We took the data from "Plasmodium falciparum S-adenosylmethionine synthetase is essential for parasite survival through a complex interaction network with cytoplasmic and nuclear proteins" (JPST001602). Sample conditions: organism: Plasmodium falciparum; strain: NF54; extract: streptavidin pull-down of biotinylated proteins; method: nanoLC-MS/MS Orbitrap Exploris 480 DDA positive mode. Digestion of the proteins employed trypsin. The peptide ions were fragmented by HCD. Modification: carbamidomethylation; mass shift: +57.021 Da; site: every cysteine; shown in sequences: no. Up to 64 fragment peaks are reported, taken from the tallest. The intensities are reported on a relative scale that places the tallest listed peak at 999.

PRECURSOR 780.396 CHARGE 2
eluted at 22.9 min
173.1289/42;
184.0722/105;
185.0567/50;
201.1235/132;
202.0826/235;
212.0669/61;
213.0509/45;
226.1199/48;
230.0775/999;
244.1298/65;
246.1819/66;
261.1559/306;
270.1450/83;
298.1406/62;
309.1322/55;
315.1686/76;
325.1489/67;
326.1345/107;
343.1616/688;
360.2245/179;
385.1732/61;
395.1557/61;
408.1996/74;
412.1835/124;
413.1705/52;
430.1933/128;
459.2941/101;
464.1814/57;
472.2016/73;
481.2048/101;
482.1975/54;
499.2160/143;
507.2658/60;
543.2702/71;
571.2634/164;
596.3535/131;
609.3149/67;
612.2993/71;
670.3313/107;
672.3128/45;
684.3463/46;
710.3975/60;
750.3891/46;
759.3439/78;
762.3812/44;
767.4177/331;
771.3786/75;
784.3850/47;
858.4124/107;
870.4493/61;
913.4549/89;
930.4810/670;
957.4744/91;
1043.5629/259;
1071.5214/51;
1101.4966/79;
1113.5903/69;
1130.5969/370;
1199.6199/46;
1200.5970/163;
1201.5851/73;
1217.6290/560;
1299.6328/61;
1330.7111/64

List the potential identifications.
1. NDLSSIYGNHVVNK	0.99

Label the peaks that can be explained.
173.1289 internal-LS-CO; 201.1235 internal-LS; 202.0826 a2; 212.0669 b2-H2O; 213.0509 b2-NH3; 230.0775 b2; 244.1298 y2-NH3; 261.1559 y2; 309.1322 internal-GNH; 315.1686 a3; 325.1489 b3-H2O; 326.1345 b3-NH3; 343.1616 b3; 360.2245 y3; 408.1996 internal-GNHV; 412.1835 b4-H2O; 413.1705 b4-NH3; 430.1933 b4; 459.2941 y4; 499.2160 b5-H2O; 596.3535 y5; 609.3149 y11^2; 612.2993 b6-H2O; 710.3975 y6; 750.3891 y7-NH3; 767.4177 y7; 913.4549 y8-NH3; 930.4810 y8; 1043.5629 y9; 1101.4966 b10; 1130.5969 y10; 1199.6199 y11-H2O; 1200.5970 y11-NH3; 1217.6290 y11; 1299.6328 b12; 1330.7111 y12